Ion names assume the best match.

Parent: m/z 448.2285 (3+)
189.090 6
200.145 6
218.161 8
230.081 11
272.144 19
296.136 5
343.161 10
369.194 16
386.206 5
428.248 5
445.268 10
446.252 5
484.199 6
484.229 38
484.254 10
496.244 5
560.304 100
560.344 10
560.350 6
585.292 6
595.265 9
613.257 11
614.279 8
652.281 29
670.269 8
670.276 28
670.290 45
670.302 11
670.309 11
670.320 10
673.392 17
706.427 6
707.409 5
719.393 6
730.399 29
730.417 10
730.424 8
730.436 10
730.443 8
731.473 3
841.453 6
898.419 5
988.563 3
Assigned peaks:
m/z 200.15: y2-H2O
m/z 230.08: internal DN
m/z 272.14: b2
m/z 343.16: internal IDN
m/z 369.19: b3
m/z 428.25: y4-NH3
m/z 445.27: y4
m/z 484.23: b4
m/z 560.30: y5
m/z 585.29: y11-NH3(2+)
m/z 595.27: b5-H2O
m/z 613.26: b5
m/z 652.28: b6-H2O
m/z 670.28: b6
m/z 673.39: y6
m/z 730.42: y7
m/z 841.45: y8-H2O
m/z 898.42: b8
Proposed sequence: RDPDEGIDNIAK
Certainty: 99%
Next best: none
PTMs: none; Molecular formula: C55H91N17O22; Theoretical neutral mass: 1341.6525 Da; Intensity explained: 58%; Bonds covered: 7 of 11; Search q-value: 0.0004; Observed mass: 1341.664 Da; Residues the ladder does not order: R1-D2, N9-K12

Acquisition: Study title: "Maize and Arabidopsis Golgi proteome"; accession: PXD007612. Species in the dataset: Arabidopsis thaliana and Zea mays. Digested with trypsin. Which instrument? TripleTOF 5600.